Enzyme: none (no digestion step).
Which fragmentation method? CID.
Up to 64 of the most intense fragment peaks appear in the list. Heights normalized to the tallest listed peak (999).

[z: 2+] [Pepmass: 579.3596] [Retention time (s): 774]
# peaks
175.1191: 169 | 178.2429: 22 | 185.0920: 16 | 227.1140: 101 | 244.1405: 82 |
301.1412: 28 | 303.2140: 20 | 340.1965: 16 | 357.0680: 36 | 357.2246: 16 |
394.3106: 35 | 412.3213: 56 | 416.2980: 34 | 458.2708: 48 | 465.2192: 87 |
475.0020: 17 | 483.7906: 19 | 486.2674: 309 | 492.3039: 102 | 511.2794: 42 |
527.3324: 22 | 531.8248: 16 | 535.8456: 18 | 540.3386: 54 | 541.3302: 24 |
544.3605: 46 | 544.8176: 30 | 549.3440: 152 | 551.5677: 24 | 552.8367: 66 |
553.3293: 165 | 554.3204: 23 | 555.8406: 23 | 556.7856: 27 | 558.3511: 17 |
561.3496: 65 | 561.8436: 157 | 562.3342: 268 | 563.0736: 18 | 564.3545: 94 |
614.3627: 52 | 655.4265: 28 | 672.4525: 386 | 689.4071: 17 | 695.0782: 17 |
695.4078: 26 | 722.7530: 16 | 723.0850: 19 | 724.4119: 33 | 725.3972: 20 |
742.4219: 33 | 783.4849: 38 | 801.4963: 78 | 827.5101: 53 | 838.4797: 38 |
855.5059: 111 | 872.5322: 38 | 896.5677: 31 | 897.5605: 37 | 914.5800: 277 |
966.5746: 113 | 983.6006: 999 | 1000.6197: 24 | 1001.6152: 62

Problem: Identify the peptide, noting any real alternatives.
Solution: SRIEKQLKR
Probability correct: 0.99

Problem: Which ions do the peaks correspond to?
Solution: 175.1191 is y1+, 303.2140 is y2+, 416.2980 is y3+, 544.3605 is y4+, 672.4525 is y5+, 801.4963 is y6+, 914.5800 is y7+, 535.8456 is y8++, 244.1405 is b2+, 357.2246 is b3+, 486.2674 is b4+, 614.3627 is b5+, 742.4219 is b6+, 855.5059 is b7+, 983.6006 is b8+, 492.3039 is b8++, 527.3324 is y4-NH3+, 655.4265 is y5-NH3+, 783.4849 is y6-H2O+, 896.5677 is y7-H2O+, 897.5605 is y7-NH3+, 227.1140 is b2-NH3+, 340.1965 is b3-NH3+, 724.4119 is b6-H2O+, 725.3972 is b6-NH3+, 838.4797 is b7-NH3+, 966.5746 is b8-NH3+, 483.7906 is b8-NH3++, 458.2708 is a4+, 827.5101 is a7+

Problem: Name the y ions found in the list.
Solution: y1, y2, y3, y4, y5, y6, y7 and y8.